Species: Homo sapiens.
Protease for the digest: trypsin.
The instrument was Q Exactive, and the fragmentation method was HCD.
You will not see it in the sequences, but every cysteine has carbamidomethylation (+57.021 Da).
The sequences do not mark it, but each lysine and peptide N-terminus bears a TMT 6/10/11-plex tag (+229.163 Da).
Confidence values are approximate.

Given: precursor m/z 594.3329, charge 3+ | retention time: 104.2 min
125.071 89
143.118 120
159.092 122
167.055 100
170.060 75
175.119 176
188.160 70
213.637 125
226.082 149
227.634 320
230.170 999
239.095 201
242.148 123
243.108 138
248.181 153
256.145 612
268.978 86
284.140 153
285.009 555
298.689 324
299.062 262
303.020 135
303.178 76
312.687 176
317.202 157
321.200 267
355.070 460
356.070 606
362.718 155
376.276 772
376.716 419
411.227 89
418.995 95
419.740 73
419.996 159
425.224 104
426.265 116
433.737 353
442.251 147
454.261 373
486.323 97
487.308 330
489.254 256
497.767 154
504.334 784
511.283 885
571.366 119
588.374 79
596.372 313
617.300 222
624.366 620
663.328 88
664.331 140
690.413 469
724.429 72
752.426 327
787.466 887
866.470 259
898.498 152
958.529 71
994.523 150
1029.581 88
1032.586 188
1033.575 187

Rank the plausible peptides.
SHGLQNQPWQK
Confidence in the match: very strong, 99%

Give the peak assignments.
imm W (159.092), b2²⁺ (227.634), cleaved tag (230.170), int. LQ (242.148), int. QN (243.108), b3²⁺ (256.145), int. PW (284.140), b4²⁺ (312.687), b1 (317.202), y1 (376.276), b5²⁺ (376.716), b6-NH3²⁺ (425.224), a2 (426.265), b6²⁺ (433.737), b2 (454.261), y2-H2O (486.323), y2-NH3 (487.308), b7-NH3²⁺ (489.254), b7²⁺ (497.767), y2 (504.334), b3 (511.283), a4 (596.372), b4 (624.366), y3 (690.413), a5 (724.429), b5 (752.426), y4 (787.466), b6 (866.470), y5-NH3 (898.498), b7 (994.523)

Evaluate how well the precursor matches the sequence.
Referenced to the computed m/z of 594.3335, the error is -1.0 ppm.

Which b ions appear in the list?
b1, b2, b3, b4, b5, b6 and b7.

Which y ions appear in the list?
y1, y2, y3 and y4.